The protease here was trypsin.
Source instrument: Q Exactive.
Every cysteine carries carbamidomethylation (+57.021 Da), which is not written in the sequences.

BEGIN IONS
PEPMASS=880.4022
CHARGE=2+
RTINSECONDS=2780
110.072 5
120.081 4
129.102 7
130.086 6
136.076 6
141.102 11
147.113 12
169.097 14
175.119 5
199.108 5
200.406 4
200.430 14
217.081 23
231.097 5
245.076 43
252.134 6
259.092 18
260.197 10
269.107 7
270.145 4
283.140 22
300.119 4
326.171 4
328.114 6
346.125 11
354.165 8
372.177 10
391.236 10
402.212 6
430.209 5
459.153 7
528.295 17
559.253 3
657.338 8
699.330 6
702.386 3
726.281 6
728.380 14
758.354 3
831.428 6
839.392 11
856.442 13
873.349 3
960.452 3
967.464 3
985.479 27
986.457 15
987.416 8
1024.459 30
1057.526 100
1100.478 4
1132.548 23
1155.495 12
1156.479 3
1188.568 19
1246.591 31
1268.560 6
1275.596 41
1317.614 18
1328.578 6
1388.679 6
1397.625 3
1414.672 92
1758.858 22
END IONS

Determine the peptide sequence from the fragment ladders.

In neutral form, the 2+ precursor at m/z 880.4022 has a mass of 1758.790 Da.

We read the y series from the C-terminus, starting from water plus a proton (19.018):
y1 147.113: +128.095 = K
y2 260.197: +113.084 = L/I
y3 391.236: +131.039 = M
y4 528.295: +137.059 = H
y5 657.338: +129.043 = E
y6 728.380: +71.042 = A
y7 856.442: +128.062 = Q
y8 985.479: +129.037 = E
y9 1132.548: +147.069 = F
y10 1246.591: +114.043 = N
y11 1317.614: +71.023 = A
y12 1414.672: +97.058 = P
Last y -> MH+ (whole peptide): 345.13 = a stretch of undetermined residues

The b series is read from the N-terminus and starts from a proton (1.007):
b2 245.076: +244.069 = a gap that fits D + E, or M(+15.99) + P (order open)
b3 346.125: +101.049 = T

So far the sequence reads <244.069>TPANFEQAEHMLK, with masses in place of the unread parts. Leu and Ile weigh the same, so both are written L.

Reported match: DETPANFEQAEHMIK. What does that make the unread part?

- DE: calculated 244.070, observed 244.069
Calculated mass 1758.788 Da; observed 1758.790 Da.

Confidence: 99%
What each peak is: 147.113 y1, 260.197 y2, 391.236 y3, 528.295 y4, 657.338 y5, 728.380 y6, 856.442 y7, 985.479 y8, 1132.548 y9, 1246.591 y10, 1317.614 y11, 1414.672 y12, 245.076 b2, 346.125 b3, 129.102 y1-H2O, 130.086 y1-NH3, 967.464 y8-H2O, 699.330 y12-NH3++, 328.114 b3-H2O, 217.081 a2, 141.102 PA-CO internal, 169.097 PA internal, 199.108 TP internal, 231.097 ET internal, 252.134 TPA-H2O internal, 269.107 HM internal, 270.145 TPA internal, 283.140 PAN internal, 430.209 PANF internal, 559.253 PANFE internal, 110.072 H immonium, 120.081 F immonium